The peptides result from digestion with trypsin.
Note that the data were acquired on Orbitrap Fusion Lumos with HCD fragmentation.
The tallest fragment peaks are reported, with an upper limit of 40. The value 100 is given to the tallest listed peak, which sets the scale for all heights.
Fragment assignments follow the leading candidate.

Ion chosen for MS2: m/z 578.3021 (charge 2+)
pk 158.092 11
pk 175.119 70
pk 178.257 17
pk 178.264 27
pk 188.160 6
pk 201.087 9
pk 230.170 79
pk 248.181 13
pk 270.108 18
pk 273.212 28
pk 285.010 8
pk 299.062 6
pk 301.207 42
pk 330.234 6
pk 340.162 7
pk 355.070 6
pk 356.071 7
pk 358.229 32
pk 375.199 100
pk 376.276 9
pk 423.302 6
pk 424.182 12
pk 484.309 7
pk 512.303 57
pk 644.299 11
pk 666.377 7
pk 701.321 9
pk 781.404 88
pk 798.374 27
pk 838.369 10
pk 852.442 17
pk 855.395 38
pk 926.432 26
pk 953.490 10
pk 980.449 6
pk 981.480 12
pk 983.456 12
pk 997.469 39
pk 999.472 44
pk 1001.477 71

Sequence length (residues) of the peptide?
10 residues.

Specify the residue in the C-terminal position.
Arginine (R)

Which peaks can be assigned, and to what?
y1 = 175.119 | y3 = 375.199 | y6 = 644.299 | y7 = 701.321 | y8 = 798.374 | y9 = 855.395 | b1 = 301.207 | b2 = 358.229 | b4 = 512.303 | b6 = 666.377 | b7 = 781.404 | b8 = 852.442 | b9 = 981.480 | y1-NH3 = 158.092 | y9-NH3 = 838.369 | a1 = 273.212 | a2 = 330.234 | a4 = 484.309 | a9 = 953.490 | AE internal = 201.087 | PGD internal = 270.108 | PGPGD internal = 424.182 | tag ion = 230.170

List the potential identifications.
- [TMT6plex]-AGPGPGDAER (0.99)

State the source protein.
Serrate RNA effector molecule homolog (Srrt, A0A8C2QCB9), residues 291 to 300 (other genes whose proteins hold it: 2).